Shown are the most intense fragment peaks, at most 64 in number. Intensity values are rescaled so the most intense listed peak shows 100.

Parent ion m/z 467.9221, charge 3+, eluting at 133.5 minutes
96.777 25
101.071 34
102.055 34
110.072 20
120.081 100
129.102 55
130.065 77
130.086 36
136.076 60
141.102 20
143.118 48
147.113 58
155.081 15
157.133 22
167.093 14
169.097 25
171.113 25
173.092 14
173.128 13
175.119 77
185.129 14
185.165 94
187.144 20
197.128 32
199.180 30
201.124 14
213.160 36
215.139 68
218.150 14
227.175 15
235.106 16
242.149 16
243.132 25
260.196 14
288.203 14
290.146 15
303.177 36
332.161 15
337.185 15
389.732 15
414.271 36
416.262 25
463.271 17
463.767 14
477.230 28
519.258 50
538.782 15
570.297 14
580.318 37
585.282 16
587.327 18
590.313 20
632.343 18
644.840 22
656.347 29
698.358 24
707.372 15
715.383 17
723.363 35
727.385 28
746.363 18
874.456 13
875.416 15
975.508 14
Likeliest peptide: LEAYFH[Carbamidomethyl]AVPGIK
Estimated confidence: likely, 70%
Also possible: nothing close
Precursor neutral mass: 1400.744 Da
Assignments:
96.777 25 ?
101.071 34 ?
102.055 34 imm. E
110.072 20 imm. H
120.081 100 imm. F
129.102 55 y1-H2O
130.065 77 ?
130.086 36 y1-NH3
136.076 60 imm. Y
141.102 20 ?
143.118 48 ?
147.113 58 y1
155.081 15 ?
157.133 22 ?
167.093 14 ?
169.097 25 ?
171.113 25 ?
173.092 14 ?
173.128 13 ?
175.119 77 ?
185.129 14 ?
185.165 94 ?
187.144 20 ?
197.128 32 ?
199.180 30 ?
201.124 14 ?
213.160 36 ?
215.139 68 a2
218.150 14 ?
227.175 15 ?
235.106 16 ?
242.149 16 ?
243.132 25 b2
260.196 14 y2
288.203 14 ?
290.146 15 ?
303.177 36 ?
332.161 15 ?
337.185 15 ?
389.732 15 y7^2
414.271 36 y4
416.262 25 ?
463.271 17 y8^2
463.767 14 ?
477.230 28 b4
519.258 50 ?
538.782 15 ?
570.297 14 ?
580.318 37 y10^2
585.282 16 ?
587.327 18 ?
590.313 20 ?
632.343 18 ?
644.840 22 y11^2
656.347 29 ?
698.358 24 ?
707.372 15 ?
715.383 17 ?
723.363 35 ?
727.385 28 ?
746.363 18 ?
874.456 13 ?
875.416 15 ?
975.508 14 ?

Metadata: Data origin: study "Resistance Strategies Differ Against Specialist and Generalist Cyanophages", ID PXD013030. Sample details: organism: Synechococcus; treatment: cyanophage infection. Proteolysis: trypsin. Spectra were acquired by HCD fragmentation; the instrument was Q Exactive.